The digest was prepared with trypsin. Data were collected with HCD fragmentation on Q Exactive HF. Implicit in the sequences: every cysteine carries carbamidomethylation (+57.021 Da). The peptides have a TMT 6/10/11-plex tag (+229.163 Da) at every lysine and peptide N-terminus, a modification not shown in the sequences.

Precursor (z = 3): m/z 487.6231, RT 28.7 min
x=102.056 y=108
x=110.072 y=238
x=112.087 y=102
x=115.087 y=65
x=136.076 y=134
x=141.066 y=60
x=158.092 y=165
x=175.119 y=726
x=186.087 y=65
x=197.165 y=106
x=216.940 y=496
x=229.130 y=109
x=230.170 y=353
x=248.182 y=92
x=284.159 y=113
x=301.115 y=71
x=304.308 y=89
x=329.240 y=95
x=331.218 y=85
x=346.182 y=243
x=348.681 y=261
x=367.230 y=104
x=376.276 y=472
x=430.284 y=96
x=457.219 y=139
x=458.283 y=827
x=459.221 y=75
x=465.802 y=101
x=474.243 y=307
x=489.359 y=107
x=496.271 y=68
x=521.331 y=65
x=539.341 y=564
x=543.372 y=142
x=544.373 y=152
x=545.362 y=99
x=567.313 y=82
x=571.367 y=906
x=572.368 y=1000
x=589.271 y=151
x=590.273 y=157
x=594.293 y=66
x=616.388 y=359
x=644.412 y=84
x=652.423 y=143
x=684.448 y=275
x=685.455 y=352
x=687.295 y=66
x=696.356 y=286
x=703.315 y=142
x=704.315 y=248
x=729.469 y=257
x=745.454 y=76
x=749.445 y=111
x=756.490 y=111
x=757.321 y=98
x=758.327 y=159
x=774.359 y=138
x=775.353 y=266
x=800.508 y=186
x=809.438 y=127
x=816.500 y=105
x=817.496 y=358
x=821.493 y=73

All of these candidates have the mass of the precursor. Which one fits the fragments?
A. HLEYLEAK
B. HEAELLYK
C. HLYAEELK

B

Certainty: very high
Ions assigned: 539.341 [y2], 376.276 [y1], 230.170 [cleaved tag], 696.356 [b4], 348.681 [b4^2+], 110.072 [H immonium], 652.423 [y3], 136.076 [Y immonium], 809.438 [b5], 284.159 [b3^2+], 102.056 [E immonium], 367.230 [b1], 567.313 [b3], 496.271 [b2], 521.331 [y2-H2O]
Apparently also in the isolation window: VEIIANDQGNR, 3+, precursor 486.60. Ions: 175.119 [y1], 346.182 [y3], 458.283 [b2], 474.243 [y4], 571.367 [b3], 589.271 [y5], 684.448 [b4], 703.315 [y6]